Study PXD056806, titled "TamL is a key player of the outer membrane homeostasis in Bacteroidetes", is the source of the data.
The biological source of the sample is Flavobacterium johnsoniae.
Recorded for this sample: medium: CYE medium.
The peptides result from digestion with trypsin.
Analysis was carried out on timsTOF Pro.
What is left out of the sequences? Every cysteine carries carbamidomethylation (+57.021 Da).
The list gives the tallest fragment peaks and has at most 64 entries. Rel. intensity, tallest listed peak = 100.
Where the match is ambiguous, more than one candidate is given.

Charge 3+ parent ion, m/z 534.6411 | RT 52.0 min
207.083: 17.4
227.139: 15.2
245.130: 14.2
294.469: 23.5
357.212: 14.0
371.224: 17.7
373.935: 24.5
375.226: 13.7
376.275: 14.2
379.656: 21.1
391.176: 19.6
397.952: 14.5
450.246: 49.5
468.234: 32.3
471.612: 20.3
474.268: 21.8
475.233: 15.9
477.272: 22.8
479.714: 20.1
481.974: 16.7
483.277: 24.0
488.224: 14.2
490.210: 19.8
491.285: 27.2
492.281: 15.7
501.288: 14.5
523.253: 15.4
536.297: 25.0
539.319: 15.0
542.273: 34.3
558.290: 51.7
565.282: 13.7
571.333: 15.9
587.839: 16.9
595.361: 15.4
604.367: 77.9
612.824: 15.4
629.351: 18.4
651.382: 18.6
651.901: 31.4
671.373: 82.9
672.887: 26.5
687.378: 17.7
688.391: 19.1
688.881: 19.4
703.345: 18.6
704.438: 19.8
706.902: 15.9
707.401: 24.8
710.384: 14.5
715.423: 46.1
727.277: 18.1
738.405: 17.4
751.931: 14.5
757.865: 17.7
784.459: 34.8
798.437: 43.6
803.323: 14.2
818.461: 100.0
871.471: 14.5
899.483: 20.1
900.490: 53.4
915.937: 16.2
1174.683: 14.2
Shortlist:
1. TAQKELLDVIDKTK | 0.99
Modified residues: none
Molecular formula: C70H124N18O24
Theoretical neutral mass: 1600.9036 Da
Bond coverage: 8 of 13
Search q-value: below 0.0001
Fragment matches:
m/z 357.212: int IDK
m/z 450.246: b8²⁺
m/z 491.285: y4
m/z 558.290: b5
m/z 604.367: y5
m/z 651.382: y11²⁺
m/z 671.373: b6
m/z 706.902: y12-NH3²⁺
m/z 707.401: y12-NH3²⁺ 13C
m/z 715.423: y12²⁺
m/z 784.459: b7
m/z 818.461: y7
m/z 899.483: b8